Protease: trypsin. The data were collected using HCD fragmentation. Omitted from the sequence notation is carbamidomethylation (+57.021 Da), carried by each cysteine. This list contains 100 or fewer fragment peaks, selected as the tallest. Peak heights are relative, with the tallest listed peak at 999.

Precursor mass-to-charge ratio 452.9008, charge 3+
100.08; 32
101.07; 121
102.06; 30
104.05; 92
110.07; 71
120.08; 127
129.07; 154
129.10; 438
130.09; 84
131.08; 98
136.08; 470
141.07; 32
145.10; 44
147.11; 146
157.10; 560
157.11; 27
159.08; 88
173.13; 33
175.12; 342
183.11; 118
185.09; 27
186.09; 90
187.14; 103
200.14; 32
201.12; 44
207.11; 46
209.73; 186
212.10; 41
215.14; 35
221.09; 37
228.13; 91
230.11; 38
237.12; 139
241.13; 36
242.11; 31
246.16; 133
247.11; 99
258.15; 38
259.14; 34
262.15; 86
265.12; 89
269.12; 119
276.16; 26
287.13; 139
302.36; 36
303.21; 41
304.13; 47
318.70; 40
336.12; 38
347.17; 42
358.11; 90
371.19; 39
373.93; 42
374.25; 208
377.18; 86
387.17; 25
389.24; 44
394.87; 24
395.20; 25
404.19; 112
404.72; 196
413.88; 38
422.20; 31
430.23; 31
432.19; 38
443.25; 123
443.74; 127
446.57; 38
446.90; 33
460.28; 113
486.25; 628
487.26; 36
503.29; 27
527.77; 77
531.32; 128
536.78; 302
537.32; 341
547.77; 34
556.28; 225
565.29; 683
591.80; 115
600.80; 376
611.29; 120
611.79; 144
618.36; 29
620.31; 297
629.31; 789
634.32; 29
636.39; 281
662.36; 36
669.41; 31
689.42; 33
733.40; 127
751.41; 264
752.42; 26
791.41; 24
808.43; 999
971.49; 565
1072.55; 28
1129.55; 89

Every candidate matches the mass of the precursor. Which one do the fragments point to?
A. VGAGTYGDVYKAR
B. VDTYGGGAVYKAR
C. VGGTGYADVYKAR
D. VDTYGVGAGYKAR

A, sequence VGAGTYGDVYKAR. Matching the b and y ions to the spectrum gives 21 for A, 9 for B, 12 for C and 7 for D.

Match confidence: 99%
Identified fragments:
| m/z | ion |
|---|---|
| 808.43 | y7 |
| 629.31 | y12++ |
| 565.29 | y10++ |
| 486.25 | y8++ |
| 971.49 | y8 |
| 157.10 | b2 |
| 136.08 | imm Y |
| 129.10 | a2 |
| 600.80 | y11++ |
| 175.12 | y1 |
| 537.32 | y4 |
| 536.78 | y9++ |
| 620.31 | y12-H2O++ |
| 636.39 | y5 |
| 751.41 | y6 |
| 556.28 | b11++ |
| 374.25 | y3 |
| 404.72 | y7++ |
| 129.07 | internal GA |
| 237.12 | internal TY-CO |
| 287.13 | internal GAGT |
| 246.16 | y2 |
| 733.40 | y6-H2O |
| 101.07 | internal GA-CO |
| 591.80 | b12++ |
| 247.11 | internal TY-H2O |
| 131.08 | internal GT-CO |
| 228.13 | b3 |
| 186.09 | internal GAG |
| 1129.55 | y10 |
| 265.12 | internal TY |
| 159.08 | internal GT |
| 527.77 | y9-H2O++ |
| 212.10 | internal AGT-H2O |
| 318.70 | y5++ |
| 336.12 | internal YGD |
| 230.11 | internal AGT |
| 221.09 | internal YG |
| 446.90 | precursor-H2O+++ |
| 200.14 | a3 |
| 141.07 | internal GT-H2O |
| 1072.55 | y9 |
| 157.11 | y1-H2O |
| 791.41 | y7-NH3 |